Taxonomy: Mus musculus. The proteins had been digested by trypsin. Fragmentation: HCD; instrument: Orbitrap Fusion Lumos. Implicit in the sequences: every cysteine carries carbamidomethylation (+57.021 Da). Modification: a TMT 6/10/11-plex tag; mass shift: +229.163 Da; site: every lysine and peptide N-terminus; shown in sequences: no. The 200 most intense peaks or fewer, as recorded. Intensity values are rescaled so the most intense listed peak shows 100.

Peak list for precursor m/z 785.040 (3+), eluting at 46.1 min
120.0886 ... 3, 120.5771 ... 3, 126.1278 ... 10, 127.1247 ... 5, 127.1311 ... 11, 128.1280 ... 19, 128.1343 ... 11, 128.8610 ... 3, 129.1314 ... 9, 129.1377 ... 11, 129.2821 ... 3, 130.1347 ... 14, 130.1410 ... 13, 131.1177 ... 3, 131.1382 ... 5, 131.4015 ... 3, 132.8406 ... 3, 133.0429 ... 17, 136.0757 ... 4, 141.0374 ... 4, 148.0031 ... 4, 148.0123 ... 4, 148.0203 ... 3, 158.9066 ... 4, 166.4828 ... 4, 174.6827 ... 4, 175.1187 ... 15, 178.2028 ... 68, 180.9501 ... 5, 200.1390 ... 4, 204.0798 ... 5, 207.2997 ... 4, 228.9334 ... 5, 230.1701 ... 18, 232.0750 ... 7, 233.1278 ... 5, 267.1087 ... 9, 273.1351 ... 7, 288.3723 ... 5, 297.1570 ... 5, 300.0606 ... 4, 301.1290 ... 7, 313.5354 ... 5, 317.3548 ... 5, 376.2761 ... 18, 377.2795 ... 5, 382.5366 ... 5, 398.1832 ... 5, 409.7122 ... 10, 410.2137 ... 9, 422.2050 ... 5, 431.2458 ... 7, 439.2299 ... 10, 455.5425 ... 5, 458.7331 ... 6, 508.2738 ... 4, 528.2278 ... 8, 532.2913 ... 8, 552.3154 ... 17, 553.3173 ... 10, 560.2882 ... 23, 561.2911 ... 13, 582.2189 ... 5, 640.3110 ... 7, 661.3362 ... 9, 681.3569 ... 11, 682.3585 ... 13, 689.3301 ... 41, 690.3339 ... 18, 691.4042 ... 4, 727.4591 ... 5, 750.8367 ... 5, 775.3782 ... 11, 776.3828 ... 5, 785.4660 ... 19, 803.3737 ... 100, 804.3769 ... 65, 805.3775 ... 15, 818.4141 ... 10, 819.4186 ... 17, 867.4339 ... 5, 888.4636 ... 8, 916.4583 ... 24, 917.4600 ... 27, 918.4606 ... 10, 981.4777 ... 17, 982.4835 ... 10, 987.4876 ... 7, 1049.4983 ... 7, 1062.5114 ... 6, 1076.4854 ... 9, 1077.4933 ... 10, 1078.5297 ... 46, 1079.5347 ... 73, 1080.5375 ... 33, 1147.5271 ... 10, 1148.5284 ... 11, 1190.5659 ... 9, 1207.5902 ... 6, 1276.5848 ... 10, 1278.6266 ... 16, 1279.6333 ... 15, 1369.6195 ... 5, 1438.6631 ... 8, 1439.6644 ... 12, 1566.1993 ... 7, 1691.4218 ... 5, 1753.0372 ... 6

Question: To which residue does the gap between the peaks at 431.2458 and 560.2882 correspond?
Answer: The separation is 129.0424, consistent with glutamate (E) at residue mass 129.0426.

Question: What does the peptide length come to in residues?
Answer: Residues: 18.

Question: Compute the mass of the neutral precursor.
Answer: The neutral mass is 2352.098 Da, from (m/z − 1.00728) × 3.

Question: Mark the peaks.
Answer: 175.12: y1 +R; 439.23: y3 +YT; 552.32: y4 +I; 681.36: y5 +E; 818.41: y6 +H; 409.71: y6^2+; 981.48: y7 +Y; 1078.53: y8 +P; 431.25: b3 +GGS; 560.29: b4 +E; 689.33: b5 +E; 803.37: b6 +N; 916.46: b7 +L; 1076.49: b8 +C; 1147.53: b9 +A; 422.21: y3-17; 532.29: a4; 661.34: a5; 775.38: a6; 888.46: a7; 297.16: AQP internal; 398.18: PYH internal; 640.31: PYHEI internal; 133.04: imm(C(cam)); 136.08: imm(Y); 230.17: whole tag; 126.13: reporter ion; 127.12: reporter ion; 127.13: reporter ion; 128.13: reporter ion; 128.13: reporter ion; 129.13: reporter ion; 129.14: reporter ion; 130.13: reporter ion; 130.14: reporter ion; 131.14: reporter ion; 410.21: y6^2+ isotope; 553.32: y4 isotope; 561.29: b4 isotope; 690.33: b5 isotope; 776.38: a6 isotope; 804.38: b6 isotope; 805.38: b6 2nd isotope; 917.46: b7 isotope; 918.46: b7 2nd isotope; 982.48: y7 isotope; 1077.49: b8 isotope; 1148.53: b9 isotope

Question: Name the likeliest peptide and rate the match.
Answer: {"GGSEENLCAQPYHEIYTR": "99%"}

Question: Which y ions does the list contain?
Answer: y1, y3, y4, y5, y6, y7 and y8.

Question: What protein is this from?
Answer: Lymphocyte antigen 75 (Ly75, Q60767), residues 143 to 160.

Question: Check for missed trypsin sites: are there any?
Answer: No missed cleavages.